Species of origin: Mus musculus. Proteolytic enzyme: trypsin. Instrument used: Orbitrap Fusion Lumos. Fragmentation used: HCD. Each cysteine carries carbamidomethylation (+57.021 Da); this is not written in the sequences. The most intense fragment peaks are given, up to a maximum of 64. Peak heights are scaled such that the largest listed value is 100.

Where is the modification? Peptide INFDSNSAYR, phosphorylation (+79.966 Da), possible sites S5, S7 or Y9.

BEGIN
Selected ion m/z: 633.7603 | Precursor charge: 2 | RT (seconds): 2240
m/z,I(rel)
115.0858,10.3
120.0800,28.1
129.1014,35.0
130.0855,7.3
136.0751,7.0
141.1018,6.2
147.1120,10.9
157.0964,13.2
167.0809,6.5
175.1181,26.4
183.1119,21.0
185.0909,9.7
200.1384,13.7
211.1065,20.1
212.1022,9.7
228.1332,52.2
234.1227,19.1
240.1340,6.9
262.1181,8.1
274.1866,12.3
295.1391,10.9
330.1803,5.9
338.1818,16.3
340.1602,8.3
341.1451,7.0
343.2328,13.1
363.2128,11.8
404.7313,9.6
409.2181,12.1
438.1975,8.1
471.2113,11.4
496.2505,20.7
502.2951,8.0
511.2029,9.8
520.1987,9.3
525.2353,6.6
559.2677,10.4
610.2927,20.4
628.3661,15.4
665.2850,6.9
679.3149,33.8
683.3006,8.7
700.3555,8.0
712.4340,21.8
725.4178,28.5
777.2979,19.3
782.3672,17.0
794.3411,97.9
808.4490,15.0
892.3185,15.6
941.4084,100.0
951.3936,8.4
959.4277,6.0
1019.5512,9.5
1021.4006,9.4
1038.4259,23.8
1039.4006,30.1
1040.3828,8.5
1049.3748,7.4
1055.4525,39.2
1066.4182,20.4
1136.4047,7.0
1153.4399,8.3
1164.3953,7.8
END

A modification at S5 accounts for y4 at 496.2505 and y5 at 610.2927, whereas one at S7 does not. Agreement with y2 at 338.1818, y4 at 496.2505 and y5 at 610.2927 is found for S5 but not for Y9. The site is S5, and the peptide is written INFDS(ph)NSAYR.

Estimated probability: 99%
Explained peaks: 175.1181 -> y1 +R; 338.1818 -> y2 +Y; 409.2181 -> y3 +A; 496.2505 -> y4 +S; 610.2927 -> y5 +N; 777.2979 -> y6 +S(ph); 892.3185 -> y7 +D; 1039.4006 -> y8 +F; 520.1987 -> y8++; 1153.4399 -> y9 +N; 228.1332 -> b2 +IN; 679.3149 -> y6-H3PO4; 340.1602 -> y6-H3PO4++; 794.3411 -> y7-H3PO4; 941.4084 -> y8-H3PO4; 471.2113 -> y8-H3PO4++; 1055.4525 -> y9-H3PO4; 1136.4047 -> y9-NH3; 211.1065 -> b2-NH3; 200.1384 -> a2; 234.1227 -> internal NF-CO; 262.1181 -> internal NF; 120.0800 -> immonium F; 136.0751 -> immonium Y